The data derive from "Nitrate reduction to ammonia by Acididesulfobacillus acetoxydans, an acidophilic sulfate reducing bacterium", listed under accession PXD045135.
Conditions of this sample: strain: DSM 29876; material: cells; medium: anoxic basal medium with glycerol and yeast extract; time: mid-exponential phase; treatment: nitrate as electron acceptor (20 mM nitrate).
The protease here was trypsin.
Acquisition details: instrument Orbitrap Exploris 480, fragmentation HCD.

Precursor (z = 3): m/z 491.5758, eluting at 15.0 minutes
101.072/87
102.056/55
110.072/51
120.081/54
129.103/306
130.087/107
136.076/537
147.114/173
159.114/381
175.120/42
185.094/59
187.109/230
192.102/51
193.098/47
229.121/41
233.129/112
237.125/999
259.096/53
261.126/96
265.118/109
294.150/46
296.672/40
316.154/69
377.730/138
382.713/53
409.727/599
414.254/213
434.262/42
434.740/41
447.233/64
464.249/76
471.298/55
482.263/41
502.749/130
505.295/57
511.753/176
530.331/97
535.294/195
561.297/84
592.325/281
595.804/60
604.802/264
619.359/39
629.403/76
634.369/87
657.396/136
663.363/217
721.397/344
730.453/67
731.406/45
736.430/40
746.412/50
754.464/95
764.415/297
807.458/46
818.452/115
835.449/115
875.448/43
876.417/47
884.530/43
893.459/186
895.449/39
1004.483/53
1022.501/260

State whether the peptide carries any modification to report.
None.

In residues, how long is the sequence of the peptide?
It has 13 residues.

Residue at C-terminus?
It is lysine (K).

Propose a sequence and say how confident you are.
TYSVEETASAMRK
Assignment confidence: firm

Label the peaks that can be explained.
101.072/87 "?"
102.056/55 "immonium E"
110.072/51 "?"
120.081/54 "?"
129.103/306 "y1-18"
130.087/107 "y1-17"
136.076/537 "immonium Y"
147.114/173 "y1"
159.114/381 "int. SV-28"
175.120/42 "?"
185.094/59 "?"
187.109/230 "int. SV"
192.102/51 "?"
193.098/47 "?"
229.121/41 "int. VE"
233.129/112 "?"
237.125/999 "a2"
259.096/53 "int. EE"
261.126/96 "?"
265.118/109 "b2"
294.150/46 "?"
296.672/40 "y5^2+"
316.154/69 "int. SVE"
377.730/138 "?"
382.713/53 "y7^2+"
409.727/599 "?"
414.254/213 "?"
434.262/42 "y3"
434.740/41 "?"
447.233/64 "y8^2+"
464.249/76 "?"
471.298/55 "?"
482.263/41 "?"
502.749/130 "y9-18^2+"
505.295/57 "y4"
511.753/176 "y9^2+"
530.331/97 "?"
535.294/195 "?"
561.297/84 "y10^2+"
592.325/281 "y5"
595.804/60 "y11-18^2+"
604.802/264 "y11^2+"
619.359/39 "?"
629.403/76 "?"
634.369/87 "?"
657.396/136 "?"
663.363/217 "y6"
721.397/344 "?"
730.453/67 "?"
731.406/45 "?"
736.430/40 "?"
746.412/50 "y7-18"
754.464/95 "?"
764.415/297 "y7"
807.458/46 "?"
818.452/115 "?"
835.449/115 "?"
875.448/43 "y8-18"
876.417/47 "?"
884.530/43 "?"
893.459/186 "y8"
895.449/39 "?"
1004.483/53 "y9-18"
1022.501/260 "y9"
Likely interfering peptide: YPSVAGIM[+15.9949]K, charge 2, m/z 491.26; its peaks: b2 261.126, y2 294.150, y5 535.294, y6 634.369, y7 721.397, y8 818.452